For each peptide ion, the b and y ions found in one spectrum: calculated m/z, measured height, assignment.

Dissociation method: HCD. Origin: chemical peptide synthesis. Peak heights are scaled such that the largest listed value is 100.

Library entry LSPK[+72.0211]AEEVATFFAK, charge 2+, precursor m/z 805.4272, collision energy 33
705.369/100.00 = y12 2+
1112.562/80.27 = y10
298.176/64.94 = b3
1041.525/37.45 = y9
365.218/26.25 = y3
684.372/24.80 = y6
218.150/20.06 = y2
912.483/19.48 = y8
147.113/19.38 = y1
1312.678/19.17 = y11
613.334/17.79 = y5
783.440/15.48 = y7
512.287/15.43 = y4
201.123/13.89 = b2
1409.731/12.70 = y12
656.843/5.02 = y11 2+
696.856/2.87 = b12 2+
698.372/2.81 = b6
499.264/2.64 = b9 2+
498.292/2.13 = b4
521.266/1.36 = y9 2+
748.885/1.35 = y13 2+
414.211/0.86 = b7 2+

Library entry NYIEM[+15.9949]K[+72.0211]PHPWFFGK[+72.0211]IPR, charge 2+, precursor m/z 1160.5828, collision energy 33
1219.662/100.00 = y9
1453.774/74.41 = y11
391.198/27.25 = b3
278.114/23.16 = b2
272.172/18.33 = y2
642.393/15.53 = y5
1356.721/12.81 = y10
936.530/10.68 = y7
789.462/10.54 = y6
520.240/8.56 = b4
175.119/8.40 = y1

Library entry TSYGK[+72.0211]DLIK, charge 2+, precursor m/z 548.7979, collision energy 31
745.445/100.00 = y6
908.509/86.08 = y7
189.087/58.59 = b2
147.113/46.00 = y1
454.758/25.83 = y7 2+
995.541/19.09 = y8
688.424/15.23 = y5
260.197/13.20 = y2
488.308/11.95 = y4
373.281/11.54 = y3
498.274/2.72 = y8 2+
409.172/2.50 = b4
724.315/2.21 = b6
373.226/1.79 = y6 2+
950.483/0.55 = b8
609.288/0.34 = b5

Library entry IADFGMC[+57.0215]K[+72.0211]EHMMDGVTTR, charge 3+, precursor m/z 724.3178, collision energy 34
533.304/100.00 = y5
1047.471/91.02 = y9
175.119/71.78 = y1
300.155/64.89 = b3
910.412/64.75 = y8
1176.514/59.81 = y10
185.128/58.25 = b2
779.372/52.98 = y7
648.331/32.15 = y6
862.865/25.02 = y14 2+
1376.630/24.40 = y11
377.214/23.95 = y3
524.239/13.49 = y9 2+
688.818/10.05 = y11 2+
276.167/7.98 = y2
504.245/3.72 = b5
588.760/3.62 = y10 2+
476.283/3.35 = y4

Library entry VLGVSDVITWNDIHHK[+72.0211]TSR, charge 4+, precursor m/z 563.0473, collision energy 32
733.860/100.00 = y11 2+
683.337/47.92 = y10 2+
790.402/31.57 = y12 2+
213.160/29.30 = b2
700.374/29.00 = y5
590.297/27.98 = y9 2+
571.309/23.83 = b6
175.119/23.45 = y1
837.433/21.69 = y6
940.966/20.41 = y15 2+
527.271/13.70 = y12 3+
560.294/13.17 = y13 3+
533.275/12.35 = y8 2+
270.181/12.06 = b3
1179.587/11.88 = y9
670.377/10.47 = b7
363.199/10.34 = y3
475.762/9.75 = y7 2+
950.517/8.78 = y7
1065.544/7.67 = y8
262.151/6.77 = y2
369.250/6.13 = b4
897.450/5.82 = y14 2+
350.690/4.67 = y5 2+
455.893/4.48 = y10 3+
1466.714/3.74 = y11
456.282/1.93 = b5
489.576/1.87 = y11 3+
562.958/1.65 = b15 3+
839.937/1.54 = y13 2+
775.404/1.20 = b14 2+
1365.666/0.64 = y10
1019.011/0.58 = y17 2+
994.515/0.52 = b17 2+

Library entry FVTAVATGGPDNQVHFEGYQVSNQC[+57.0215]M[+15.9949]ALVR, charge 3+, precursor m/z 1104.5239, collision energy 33
247.144/100.00 = b2
175.119/76.81 = y1
419.229/72.22 = b4
1569.226/57.13 = b29 2+
348.192/54.59 = b3
1463.150/35.62 = b27 2+
1427.632/28.15 = b26 2+
518.297/24.91 = b5
1311.595/21.06 = y23 2+
1397.637/17.63 = y25 2+
458.309/16.96 = y4
274.187/13.39 = y2
1283.084/13.10 = y22 2+

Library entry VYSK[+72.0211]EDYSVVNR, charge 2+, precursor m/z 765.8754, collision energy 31
981.464/100.00 = y8
1268.612/90.82 = y10
852.421/81.93 = y7
574.331/42.87 = y5
263.139/42.02 = b2
737.394/40.67 = y6
388.230/38.18 = y3
175.119/36.43 = y1
289.162/28.81 = y2
1181.580/22.69 = y9
487.299/12.88 = y4
350.171/11.68 = b3
479.214/7.92 = b7 2+
591.293/7.06 = y9 2+
1431.675/6.40 = y11
550.287/3.90 = b4
679.330/2.96 = b5
794.357/2.94 = b6
678.820/2.64 = b11 2+
716.341/1.50 = y11 2+
957.420/0.34 = b7

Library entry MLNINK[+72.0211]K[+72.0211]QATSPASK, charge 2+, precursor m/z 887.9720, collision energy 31
359.175/100.00 = b3
402.235/97.95 = y4
1303.685/73.39 = y11
489.267/67.09 = y5
989.526/49.17 = y9
789.410/47.31 = y8
245.132/47.19 = b2
661.352/31.27 = y7
1189.642/29.47 = y10
590.314/29.37 = y6
147.113/26.73 = y1
234.145/20.87 = y2
586.302/12.07 = b5
786.418/11.02 = b6
652.346/7.07 = y11 2+
1286.677/7.01 = b10
1643.896/6.46 = y14
1530.812/6.30 = y13
771.403/6.23 = b13 2+
305.182/5.93 = y3
986.534/5.56 = b7
1114.593/2.43 = b8
708.888/2.13 = y12 2+
595.325/1.24 = y10 2+
1416.769/0.87 = y12
1185.630/0.86 = b9

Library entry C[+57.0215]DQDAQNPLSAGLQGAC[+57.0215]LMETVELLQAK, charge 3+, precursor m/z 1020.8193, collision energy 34
1161.618/100.00 = y10
832.289/89.31 = b7
459.293/76.07 = y4
346.208/74.80 = y3
1030.578/68.85 = y9
901.535/67.33 = y8
701.419/66.94 = y6
519.150/58.30 = b4
572.377/57.13 = y5
590.188/54.93 = b5
718.246/54.44 = b6
1562.792/53.37 = y14
1434.733/45.17 = y12
404.123/42.94 = b3
218.150/42.41 = y2
1274.702/42.19 = y11
800.488/39.77 = y7
276.065/38.33 = b2
1505.770/22.11 = y13
1370.600/19.59 = b13
1257.516/16.22 = b12
147.113/16.02 = y1
1042.426/15.69 = b9
1200.495/11.18 = b11

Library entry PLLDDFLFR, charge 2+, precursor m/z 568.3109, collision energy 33
925.478/100.00 = y7
1038.562/52.59 = y8
812.394/47.58 = y6
211.144/47.39 = b2
582.340/31.57 = y4
697.367/30.03 = y5
175.119/13.23 = y1
439.255/4.42 = b4
322.187/4.38 = y2
324.228/3.71 = b3
435.271/3.51 = y3
554.282/2.26 = b5
701.350/1.30 = b6

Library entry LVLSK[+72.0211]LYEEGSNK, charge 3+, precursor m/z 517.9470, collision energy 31
147.113/100.00 = y1
213.160/82.91 = b2
663.294/74.66 = y6
534.252/69.78 = y5
405.209/63.53 = y4
826.358/60.74 = y7
261.156/35.23 = y2
131.081/34.42 = y2 2+
939.442/27.22 = y8
326.244/24.06 = b3
613.392/23.79 = b5
413.276/12.05 = b4
726.476/11.48 = b6
348.188/11.18 = y3
307.200/4.72 = b5 2+
413.682/3.90 = y7 2+
1226.590/3.90 = y10
1139.558/3.77 = y9
570.283/2.54 = y9 2+
670.341/2.17 = y11 2+
363.742/1.92 = b6 2+
1018.582/1.72 = b8

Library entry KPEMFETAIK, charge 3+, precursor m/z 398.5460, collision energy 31
147.113/100.00 = y1
486.238/25.42 = b4
432.282/24.76 = y4
355.198/21.30 = b3
260.197/19.64 = y2
633.307/11.25 = b5
226.155/10.87 = b2
331.234/8.06 = y3
762.349/5.61 = b6
708.393/2.58 = y6
524.263/2.22 = b9 2+
934.434/1.90 = b8
420.220/1.73 = y7 2+
317.157/1.64 = b5 2+
216.644/1.48 = y4 2+
432.202/1.08 = b7 2+
863.397/0.72 = b7
178.102/0.57 = b3 2+
354.700/0.55 = y6 2+
243.623/0.50 = b4 2+
968.476/0.13 = y8

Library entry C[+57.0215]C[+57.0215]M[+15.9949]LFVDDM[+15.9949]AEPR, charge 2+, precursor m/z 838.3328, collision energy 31
272.172/100.00 = y2
849.341/56.05 = y7
175.119/48.00 = y1
948.409/47.24 = y8
734.314/35.45 = y6
1095.478/31.79 = y9
619.287/24.90 = y5
1208.562/19.47 = y10
604.784/8.44 = y10 2+
401.214/7.59 = y3
367.661/2.60 = y6 2+
425.174/2.38 = y7 2+
1355.597/0.71 = y11

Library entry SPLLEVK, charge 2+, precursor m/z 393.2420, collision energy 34
147.113/100.00 = y1
246.181/71.53 = y2
601.392/57.08 = y5
488.308/52.25 = y4
185.092/29.25 = b2
349.726/27.91 = y6 2+
375.224/13.53 = y3
298.176/8.76 = b3
411.260/7.76 = b4
698.445/5.88 = y6